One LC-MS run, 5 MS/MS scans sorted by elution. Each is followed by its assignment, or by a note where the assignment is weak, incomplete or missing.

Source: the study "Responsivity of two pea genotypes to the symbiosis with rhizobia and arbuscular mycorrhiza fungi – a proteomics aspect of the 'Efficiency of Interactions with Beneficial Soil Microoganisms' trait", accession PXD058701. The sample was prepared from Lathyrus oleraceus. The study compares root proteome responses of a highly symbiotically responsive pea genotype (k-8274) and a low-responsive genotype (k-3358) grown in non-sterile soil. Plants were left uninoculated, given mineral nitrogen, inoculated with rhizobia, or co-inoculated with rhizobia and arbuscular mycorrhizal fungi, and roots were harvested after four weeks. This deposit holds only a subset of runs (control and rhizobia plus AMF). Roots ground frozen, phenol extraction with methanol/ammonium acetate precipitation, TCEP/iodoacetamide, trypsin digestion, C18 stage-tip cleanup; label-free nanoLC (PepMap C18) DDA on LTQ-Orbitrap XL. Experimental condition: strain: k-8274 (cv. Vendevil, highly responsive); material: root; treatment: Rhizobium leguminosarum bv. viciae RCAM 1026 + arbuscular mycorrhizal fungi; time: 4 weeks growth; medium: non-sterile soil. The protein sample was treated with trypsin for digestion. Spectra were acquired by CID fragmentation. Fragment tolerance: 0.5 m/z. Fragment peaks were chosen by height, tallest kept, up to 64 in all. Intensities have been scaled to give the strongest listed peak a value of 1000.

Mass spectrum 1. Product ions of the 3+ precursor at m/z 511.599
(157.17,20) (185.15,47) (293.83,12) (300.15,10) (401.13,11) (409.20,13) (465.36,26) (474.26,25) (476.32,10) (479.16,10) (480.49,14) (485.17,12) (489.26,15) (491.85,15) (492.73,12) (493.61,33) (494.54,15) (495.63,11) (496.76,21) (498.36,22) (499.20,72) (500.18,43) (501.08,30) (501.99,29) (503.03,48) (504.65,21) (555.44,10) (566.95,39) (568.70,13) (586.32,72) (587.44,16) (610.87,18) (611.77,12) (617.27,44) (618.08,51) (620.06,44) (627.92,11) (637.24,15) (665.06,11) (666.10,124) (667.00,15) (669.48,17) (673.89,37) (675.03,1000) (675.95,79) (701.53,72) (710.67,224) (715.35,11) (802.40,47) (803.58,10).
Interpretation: LADTDSKSEPQTIK
How sure: very strong
Peak assignments:
(157.17,20)[?] (185.15,47)[b2] (293.83,12)[?] (300.15,10)[?] (401.13,11)[?] (409.20,13)[?] (465.36,26)[?] (474.26,25)[?] (476.32,10)[?] (479.16,10)[?] (480.49,14)[?] (485.17,12)[?] (489.26,15)[?] (491.85,15)[?] (492.73,12)[?] (493.61,33)[?] (494.54,15)[?] (495.63,11)[?] (496.76,21)[?] (498.36,22)[?] (499.20,72)[?] (500.18,43)[?] (501.08,30)[?] (501.99,29)[?] (503.03,48)[?] (504.65,21)[?] (555.44,10)[?] (566.95,39)[y10 2+] (568.70,13)[?] (586.32,72)[y5] (587.44,16)[y5 isotope] (610.87,18)[?] (611.77,12)[?] (617.27,44)[y11 2+] (618.08,51)[?] (620.06,44)[?] (627.92,11)[?] (637.24,15)[?] (665.06,11)[?] (666.10,124)[y12-H2O 2+] (667.00,15)[?] (669.48,17)[?] (673.89,37)[?] (675.03,1000)[y12 2+] (675.95,79)[?] (701.53,72)[?] (710.67,224)[y13 2+] (715.35,11)[?] (802.40,47)[y7] (803.58,10)[y7 isotope].

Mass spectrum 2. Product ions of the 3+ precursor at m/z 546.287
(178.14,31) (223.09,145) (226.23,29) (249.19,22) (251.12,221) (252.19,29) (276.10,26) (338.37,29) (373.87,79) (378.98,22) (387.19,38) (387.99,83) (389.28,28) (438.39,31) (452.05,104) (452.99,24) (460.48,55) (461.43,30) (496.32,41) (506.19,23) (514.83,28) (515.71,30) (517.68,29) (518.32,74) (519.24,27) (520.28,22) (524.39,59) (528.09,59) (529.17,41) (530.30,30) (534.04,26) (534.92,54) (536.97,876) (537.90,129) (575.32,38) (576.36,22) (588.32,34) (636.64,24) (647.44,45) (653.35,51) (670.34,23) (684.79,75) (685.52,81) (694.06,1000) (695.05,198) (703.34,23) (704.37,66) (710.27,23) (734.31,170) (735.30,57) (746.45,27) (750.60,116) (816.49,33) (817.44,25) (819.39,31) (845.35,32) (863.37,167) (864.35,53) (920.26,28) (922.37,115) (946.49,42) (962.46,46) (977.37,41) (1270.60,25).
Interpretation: HIPKGAAVESEWNAK
How sure: very strong
Peak assignments:
(178.14,31)[?] (223.09,145)[a2] (226.23,29)[?] (249.19,22)[?] (251.12,221)[b2] (252.19,29)[?] (276.10,26)[?] (338.37,29)[b7 2+] (373.87,79)[?] (378.98,22)[?] (387.19,38)[?] (387.99,83)[b8 2+] (389.28,28)[?] (438.39,31)[?] (452.05,104)[b9 2+] (452.99,24)[?] (460.48,55)[?] (461.43,30)[?] (496.32,41)[?] (506.19,23)[?] (514.83,28)[?] (515.71,30)[?] (517.68,29)[?] (518.32,74)[y4] (519.24,27)[y4 isotope] (520.28,22)[?] (524.39,59)[?] (528.09,59)[?] (529.17,41)[?] (530.30,30)[?] (534.04,26)[?] (534.92,54)[?] (536.97,876)[?] (537.90,129)[?] (575.32,38)[?] (576.36,22)[?] (588.32,34)[?] (636.64,24)[?] (647.44,45)[?] (653.35,51)[b12 2+] (670.34,23)[?] (684.79,75)[?] (685.52,81)[?] (694.06,1000)[y13 2+] (695.05,198)[?] (703.34,23)[?] (704.37,66)[?] (710.27,23)[b13 2+] (734.31,170)[y6] (735.30,57)[y6 isotope] (746.45,27)[?] (750.60,116)[y14 2+] (816.49,33)[?] (817.44,25)[?] (819.39,31)[?] (845.35,32)[y7-H2O] (863.37,167)[y7] (864.35,53)[y7 isotope] (920.26,28)[?] (922.37,115)[?] (946.49,42)[?] (962.46,46)[y8] (977.37,41)[?] (1270.60,25)[?].

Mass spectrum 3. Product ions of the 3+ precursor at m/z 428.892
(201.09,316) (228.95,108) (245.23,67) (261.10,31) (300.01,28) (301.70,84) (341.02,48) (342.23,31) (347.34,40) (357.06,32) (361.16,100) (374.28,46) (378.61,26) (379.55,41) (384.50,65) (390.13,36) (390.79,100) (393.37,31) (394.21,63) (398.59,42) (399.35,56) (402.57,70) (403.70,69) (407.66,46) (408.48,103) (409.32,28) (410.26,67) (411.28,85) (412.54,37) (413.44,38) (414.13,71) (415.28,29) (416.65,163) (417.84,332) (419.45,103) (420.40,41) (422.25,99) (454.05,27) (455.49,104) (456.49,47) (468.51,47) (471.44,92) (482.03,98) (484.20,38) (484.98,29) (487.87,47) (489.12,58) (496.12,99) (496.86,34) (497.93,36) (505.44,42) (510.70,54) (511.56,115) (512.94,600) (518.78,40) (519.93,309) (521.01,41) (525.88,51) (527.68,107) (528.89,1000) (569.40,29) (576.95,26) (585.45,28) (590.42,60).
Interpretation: no reliable match

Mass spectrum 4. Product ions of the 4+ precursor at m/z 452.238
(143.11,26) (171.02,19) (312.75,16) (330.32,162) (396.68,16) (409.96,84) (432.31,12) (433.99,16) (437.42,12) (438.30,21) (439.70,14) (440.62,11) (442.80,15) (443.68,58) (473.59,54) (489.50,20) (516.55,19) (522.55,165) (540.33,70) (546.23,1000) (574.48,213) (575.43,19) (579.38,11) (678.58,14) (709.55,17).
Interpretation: GLAFTEKERDAHYLR
How sure: strong
Peak assignments:
(143.11,26)[a2] (171.02,19)[?] (312.75,16)[?] (330.32,162)[y5 2+] (396.68,16)[?] (409.96,84)[?] (432.31,12)[?] (433.99,16)[?] (437.42,12)[?] (438.30,21)[?] (439.70,14)[?] (440.62,11)[?] (442.80,15)[?] (443.68,58)[?] (473.59,54)[y11 3+] (489.50,20)[?] (516.55,19)[?] (522.55,165)[y12 3+] (540.33,70)[?] (546.23,1000)[y13 3+] (574.48,213)[b10 2+] (575.43,19)[?] (579.38,11)[?] (678.58,14)[?] (709.55,17)[?].

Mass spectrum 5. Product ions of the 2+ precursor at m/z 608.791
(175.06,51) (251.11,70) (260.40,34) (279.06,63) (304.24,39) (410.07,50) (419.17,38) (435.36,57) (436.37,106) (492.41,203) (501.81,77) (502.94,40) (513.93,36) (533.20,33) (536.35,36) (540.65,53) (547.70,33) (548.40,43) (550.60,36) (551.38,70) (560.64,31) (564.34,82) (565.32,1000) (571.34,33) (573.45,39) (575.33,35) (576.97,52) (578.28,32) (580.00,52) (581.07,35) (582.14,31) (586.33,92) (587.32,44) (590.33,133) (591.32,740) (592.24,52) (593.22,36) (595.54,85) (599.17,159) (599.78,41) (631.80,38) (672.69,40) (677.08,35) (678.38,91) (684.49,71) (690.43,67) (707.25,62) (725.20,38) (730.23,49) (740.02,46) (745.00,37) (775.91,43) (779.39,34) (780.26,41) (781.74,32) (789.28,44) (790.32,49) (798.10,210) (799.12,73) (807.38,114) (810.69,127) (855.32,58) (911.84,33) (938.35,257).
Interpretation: MFMESVPTFK
How sure: moderate
Peak assignments:
(175.06,51)[?] (251.11,70)[a2] (260.40,34)[?] (279.06,63)[b2] (304.24,39)[?] (410.07,50)[b3] (419.17,38)[?] (435.36,57)[?] (436.37,106)[?] (492.41,203)[y4] (501.81,77)[?] (502.94,40)[?] (513.93,36)[?] (533.20,33)[?] (536.35,36)[?] (540.65,53)[?] (547.70,33)[?] (548.40,43)[?] (550.60,36)[?] (551.38,70)[?] (560.64,31)[?] (564.34,82)[?] (565.32,1000)[?] (571.34,33)[?] (573.45,39)[?] (575.33,35)[?] (576.97,52)[?] (578.28,32)[?] (580.00,52)[?] (581.07,35)[?] (582.14,31)[?] (586.33,92)[?] (587.32,44)[?] (590.33,133)[?] (591.32,740)[y5] (592.24,52)[y5 isotope] (593.22,36)[?] (595.54,85)[?] (599.17,159)[?] (599.78,41)[?] (631.80,38)[?] (672.69,40)[?] (677.08,35)[?] (678.38,91)[y6] (684.49,71)[?] (690.43,67)[?] (707.25,62)[b6-H2O] (725.20,38)[b6] (730.23,49)[?] (740.02,46)[?] (745.00,37)[?] (775.91,43)[?] (779.39,34)[?] (780.26,41)[?] (781.74,32)[?] (789.28,44)[?] (790.32,49)[y7-NH3] (798.10,210)[?] (799.12,73)[?] (807.38,114)[y7] (810.69,127)[?] (855.32,58)[?] (911.84,33)[?] (938.35,257)[y8].